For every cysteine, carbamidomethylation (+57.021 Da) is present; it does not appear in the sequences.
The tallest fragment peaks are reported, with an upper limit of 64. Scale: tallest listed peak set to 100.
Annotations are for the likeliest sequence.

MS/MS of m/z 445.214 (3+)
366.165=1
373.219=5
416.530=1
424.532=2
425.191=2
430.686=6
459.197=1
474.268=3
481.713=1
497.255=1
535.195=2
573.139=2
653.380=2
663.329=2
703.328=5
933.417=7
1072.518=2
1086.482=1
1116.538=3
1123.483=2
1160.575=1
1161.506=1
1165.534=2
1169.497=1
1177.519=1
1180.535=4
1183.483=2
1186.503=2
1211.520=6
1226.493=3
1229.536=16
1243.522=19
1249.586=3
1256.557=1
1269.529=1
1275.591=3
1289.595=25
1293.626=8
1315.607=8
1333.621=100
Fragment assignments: 373.219 = y3 +TPR | 474.268 = y4 +T | 1177.519 = y9 | 366.165 = b5^2+ | 430.686 = b6^2+ +E | 1333.621 = precursor
Suggested sequence: RMQEWETTPR [probable, 90%]
Modifications: none
Formula: C56H88N18O18S
Calculated mass: 1332.6245 Da
Share of listed intensity explained: 44%
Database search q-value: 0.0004
Order not fixed by the main ion series: M2-W5, T8-R10

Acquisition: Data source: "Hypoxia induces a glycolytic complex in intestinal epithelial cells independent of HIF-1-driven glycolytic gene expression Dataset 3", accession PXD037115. Sample from Homo sapiens. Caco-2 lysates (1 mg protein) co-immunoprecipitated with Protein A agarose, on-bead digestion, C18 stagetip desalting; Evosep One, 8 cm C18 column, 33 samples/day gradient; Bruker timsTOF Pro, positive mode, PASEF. Sample details: strain: Caco-2; material: cells. The proteins were cleaved with trypsin. Peaks come from MaxQuant's processed lists, in which most multiply charged fragments are given as 1+.